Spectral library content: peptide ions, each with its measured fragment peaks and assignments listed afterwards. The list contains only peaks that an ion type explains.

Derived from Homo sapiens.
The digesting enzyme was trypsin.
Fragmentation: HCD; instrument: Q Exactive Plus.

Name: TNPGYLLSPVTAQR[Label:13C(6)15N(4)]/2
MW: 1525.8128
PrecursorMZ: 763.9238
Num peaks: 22
155.082 23 int PG
173.129 29 int LS-CO
185.092 9 int SP
185.128 8 y1
201.124 23 int LS
212.103 7 int NP
216.098 23 b2
318.145 46 int PGY
353.144 11 b4-NH3
431.229 23 int PGYL
485.271 6 y4
516.214 7 b5-NH3
533.235 6 b5
544.311 10 int PGYLL
656.370 20 y12^2
681.392 64 y6
768.425 100 y7
881.510 71 y8
994.592 55 y9
1157.654 18 y10
1214.675 18 y11
1311.734 27 y12
How sure: 90%

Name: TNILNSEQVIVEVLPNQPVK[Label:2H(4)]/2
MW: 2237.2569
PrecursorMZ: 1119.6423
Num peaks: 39
216.098 67 b2
228.135 6 int NI
329.183 52 b3
340.160 14 int PNQ
341.218 6 int NIL
347.260 19 y3
441.274 5 int VIVE
442.267 9 b4
444.213 4 int LNSE
453.248 4 int LPNQ
459.185 4 int NSEQ
536.281 6 int PNQPV
539.282 8 b5-NH3
643.345 4 b6
669.390 10 y6-NH3
686.415 100 y6
754.374 5 b7-H2O
755.366 6 b7-NH3
772.381 6 b7
799.500 35 y7
883.428 7 b8-NH3
898.573 14 y8
981.505 5 b9-H2O
982.490 11 b9-NH3
999.508 16 b9
1027.612 28 y9
1095.568 4 b10-NH3
1112.600 6 b10
1126.679 39 y10
1239.764 43 y11
1338.838 17 y12
1449.876 4 y13-NH3
1466.897 14 y13
1595.929 9 y14
1596.940 10 y14 M+1
1682.950 11 y15
1779.984 5 y16-NH3
1797.001 17 y16
1910.063 7 y17
How sure: 99%

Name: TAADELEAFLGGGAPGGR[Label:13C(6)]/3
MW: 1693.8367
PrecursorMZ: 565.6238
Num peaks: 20
171.114 5 int LG
173.092 10 b2
181.139 5 y1
196.622 13 y4^2
215.140 9 int EL-CO
243.135 4 int EL
245.076 5 int DE
375.208 9 y4-NH3
392.235 30 y4
470.185 4 b5-H2O
488.201 6 b5
520.294 10 y6
577.315 25 y7
634.336 100 y8
712.314 5 b7-H2O
730.332 9 b7
747.423 19 y9
783.355 10 b8-H2O
801.368 13 b8
948.433 6 b9
How sure: 99%

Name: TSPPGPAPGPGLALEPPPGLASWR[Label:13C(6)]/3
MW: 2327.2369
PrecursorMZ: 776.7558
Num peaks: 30
167.118 4 int PP-CO
171.114 5 int GL
185.092 5 int SP
185.129 5 int LA
195.114 7 int PP
215.140 7 int LE-CO
226.117 3 int GPA
243.134 6 int LE
252.137 4 int PPG
286.141 4 b3
396.727 16 y7^2
420.225 14 int PPGPA
422.240 5 int PGPGL
445.254 51 y8^2
454.251 4 y3
493.278 11 int PGPGLA
493.779 43 y9^2
695.390 6 y6
735.407 9 y14^2
792.448 32 y7
872.479 4 y8-NH3
889.500 21 y8
916.455 7 b11
969.522 5 y9-NH3
986.552 100 y9
1029.536 6 b12
1100.577 11 b13
1115.600 8 y10
1228.682 4 y11
1342.700 8 b15
How sure: 99%

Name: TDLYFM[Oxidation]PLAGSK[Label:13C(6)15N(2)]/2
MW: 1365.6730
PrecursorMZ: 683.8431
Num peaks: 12
155.128 15 y1
189.088 25 a2
217.082 93 b2
330.166 59 b3
370.217 30 y4
580.357 100 y6
663.397 21 y7-CH4SO
727.392 26 y7
810.460 45 y8-CH4SO
874.465 92 y8
973.523 26 y9-CH4SO
1037.521 25 y9
How sure: 99%